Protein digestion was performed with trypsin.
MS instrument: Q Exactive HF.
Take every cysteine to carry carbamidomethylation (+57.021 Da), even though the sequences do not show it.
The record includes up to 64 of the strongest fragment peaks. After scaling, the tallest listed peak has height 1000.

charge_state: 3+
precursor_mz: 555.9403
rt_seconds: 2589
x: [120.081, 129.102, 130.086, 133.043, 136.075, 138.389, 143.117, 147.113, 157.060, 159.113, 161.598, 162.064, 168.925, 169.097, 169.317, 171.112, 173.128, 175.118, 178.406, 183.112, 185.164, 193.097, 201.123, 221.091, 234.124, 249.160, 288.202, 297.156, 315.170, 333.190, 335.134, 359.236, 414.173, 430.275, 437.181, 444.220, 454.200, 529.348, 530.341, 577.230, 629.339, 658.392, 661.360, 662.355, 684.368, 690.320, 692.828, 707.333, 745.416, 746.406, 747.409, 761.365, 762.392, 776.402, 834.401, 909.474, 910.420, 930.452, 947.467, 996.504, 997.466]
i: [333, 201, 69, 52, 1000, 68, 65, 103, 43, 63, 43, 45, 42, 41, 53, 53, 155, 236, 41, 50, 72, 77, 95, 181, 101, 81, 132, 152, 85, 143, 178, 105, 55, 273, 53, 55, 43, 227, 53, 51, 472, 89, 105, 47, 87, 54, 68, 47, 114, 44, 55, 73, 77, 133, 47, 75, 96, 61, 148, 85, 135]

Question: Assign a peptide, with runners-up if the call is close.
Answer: FEHYIACSEVAALR 99%

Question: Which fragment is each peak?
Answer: immonium F = 120.081, immonium C(cam) = 133.043, immonium Y = 136.075, y1 = 175.118, y2 = 288.202, y3 = 359.236, b3 = 414.173, y4 = 430.275, y8-H2O++ = 444.220, y5 = 529.348, b4 = 577.230, y6 = 658.392, b5 = 690.320, y7 = 745.416, b6 = 761.365